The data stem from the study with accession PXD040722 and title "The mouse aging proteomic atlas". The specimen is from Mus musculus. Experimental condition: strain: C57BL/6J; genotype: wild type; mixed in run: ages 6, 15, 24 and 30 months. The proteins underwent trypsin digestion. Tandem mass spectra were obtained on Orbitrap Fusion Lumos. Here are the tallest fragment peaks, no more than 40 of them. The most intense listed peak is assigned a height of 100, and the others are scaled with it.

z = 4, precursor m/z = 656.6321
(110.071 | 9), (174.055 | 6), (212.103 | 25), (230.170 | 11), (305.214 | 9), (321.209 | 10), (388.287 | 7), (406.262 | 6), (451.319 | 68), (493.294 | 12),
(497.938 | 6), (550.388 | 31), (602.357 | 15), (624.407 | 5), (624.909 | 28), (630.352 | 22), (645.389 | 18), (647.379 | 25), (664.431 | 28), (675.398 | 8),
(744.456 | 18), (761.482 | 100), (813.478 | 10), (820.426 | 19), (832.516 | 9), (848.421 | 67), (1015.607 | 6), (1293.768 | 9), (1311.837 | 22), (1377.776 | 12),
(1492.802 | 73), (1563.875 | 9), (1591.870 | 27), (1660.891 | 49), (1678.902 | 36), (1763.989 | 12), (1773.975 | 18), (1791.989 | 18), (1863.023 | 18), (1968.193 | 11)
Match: (tmtpro)-TSHW(diox)PK(tmtpro)DVSLAPNVK(tmtpro) - 90%
Mods: a TMTpro tag on the N-terminus, dioxidation on W4, a TMTpro tag on K6 and a TMTpro tag on K15 | Elemental formula: C100[13C]21H194N24[15N]6O33 | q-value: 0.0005 | Protein: UDP-glucuronosyltransferase 3A2 (Ugt3a2, Q8JZZ0) | Location: 333-347 | Neutral mass: 2622.499 Da
Explained peaks: 451.319 [y1 +K(tmtpro)]; 550.388 [y2 +V]; 664.431 [y3 +N]; 761.482 [y4 +P]; 832.516 [y5 +A]; 406.262 [b1 +(tmtpro)-T]; 493.294 [b2 +S]; 630.352 [b3 +H]; 848.421 [b4 +W(diox)]; 1377.776 [b6 +PK(tmtpro)]; 1492.802 [b7 +D]; 1591.870 [b8 +V]; 1678.902 [b9 +S]; 1791.989 [b10 +L]; 1863.023 [b11 +A]; 744.456 [y4-NH3]; 1015.607 [y7-NH3]; 1660.891 [b9-H2O]; 1773.975 [b10-H2O]; 602.357 [a3]; 820.426 [a4]; 1563.875 [a8]; 1763.989 [a10]; 212.103 [internal-PN]; 645.389 [internal-PK(tmtpro)D]; 110.071 [imm H]; 305.214 [cleaved tag]